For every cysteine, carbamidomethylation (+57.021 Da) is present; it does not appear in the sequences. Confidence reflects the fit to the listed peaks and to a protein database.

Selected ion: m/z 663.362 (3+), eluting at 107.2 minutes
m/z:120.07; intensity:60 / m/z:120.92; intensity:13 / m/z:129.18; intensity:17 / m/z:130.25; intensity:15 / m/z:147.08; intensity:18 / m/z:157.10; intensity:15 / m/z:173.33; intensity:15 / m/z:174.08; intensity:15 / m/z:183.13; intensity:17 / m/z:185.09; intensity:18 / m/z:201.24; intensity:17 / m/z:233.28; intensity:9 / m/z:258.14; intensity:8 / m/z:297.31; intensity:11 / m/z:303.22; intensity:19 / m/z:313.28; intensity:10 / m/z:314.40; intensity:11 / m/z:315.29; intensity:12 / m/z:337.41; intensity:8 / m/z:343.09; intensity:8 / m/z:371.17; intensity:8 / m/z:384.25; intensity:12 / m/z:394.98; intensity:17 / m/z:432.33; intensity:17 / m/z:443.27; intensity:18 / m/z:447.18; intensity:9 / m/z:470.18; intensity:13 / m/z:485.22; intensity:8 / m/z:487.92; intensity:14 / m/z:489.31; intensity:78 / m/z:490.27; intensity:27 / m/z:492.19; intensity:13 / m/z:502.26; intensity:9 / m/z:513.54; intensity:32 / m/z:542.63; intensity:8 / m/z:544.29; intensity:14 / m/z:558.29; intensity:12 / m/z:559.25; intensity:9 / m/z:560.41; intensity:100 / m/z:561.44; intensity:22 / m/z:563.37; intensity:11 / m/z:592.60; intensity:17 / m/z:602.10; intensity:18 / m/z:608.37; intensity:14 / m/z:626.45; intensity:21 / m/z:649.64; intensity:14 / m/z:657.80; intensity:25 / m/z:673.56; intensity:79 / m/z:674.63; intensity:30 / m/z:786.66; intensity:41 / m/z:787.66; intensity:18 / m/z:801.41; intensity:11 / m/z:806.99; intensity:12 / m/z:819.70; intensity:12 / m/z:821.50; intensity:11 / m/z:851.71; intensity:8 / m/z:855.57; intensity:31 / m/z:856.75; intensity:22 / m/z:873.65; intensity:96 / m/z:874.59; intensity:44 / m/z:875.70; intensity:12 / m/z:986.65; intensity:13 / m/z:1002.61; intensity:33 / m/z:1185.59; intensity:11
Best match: LAQAELDNFISILAGEGVK
Posterior probability: 99%
PTMs: none
Intensity explained: 69%
Bonds covered: 15 of 18
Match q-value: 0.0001
Organism: Methylorubrum extorquens
Labelled peaks: imm(F) at 120.07 | y1-18 at 129.18 | y1 at 147.08 | b2 at 185.09 | y3 at 303.22 | b3 at 313.28 | y7^2+ at 337.41 | b4 at 384.25 | y4 at 432.33 | y5 at 489.31 | y5 M+1 at 490.27 | b5 at 513.54 | y6 at 560.41 | y6 M+1 at 561.44 | b11^2+ at 602.10 | b6-18 at 608.37 | b6 at 626.45 | b12-18^2+ at 649.64 | parent-18^3+ at 657.80 | y7 at 673.56 | y7 M+1 at 674.63 | y8 at 786.66 | y8 M+1 at 787.66 | b8 at 855.57 | b8 M+1 at 856.75 | y9 at 873.65 | y9 M+1 at 874.59 | y10 at 986.65 | b9 at 1002.61

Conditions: The sample was prepared from Methylorubrum extorquens PA1. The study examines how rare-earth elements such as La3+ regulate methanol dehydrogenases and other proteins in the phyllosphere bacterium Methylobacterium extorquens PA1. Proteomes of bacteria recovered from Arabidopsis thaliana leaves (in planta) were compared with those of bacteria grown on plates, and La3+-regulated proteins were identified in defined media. The sample: strain: PA1; material: bacterial cells. Enzymatic digestion was performed using trypsin. Instrument and fragmentation method: Orbitrap Fusion, HCD. Fragment tolerance: 0.5 m/z.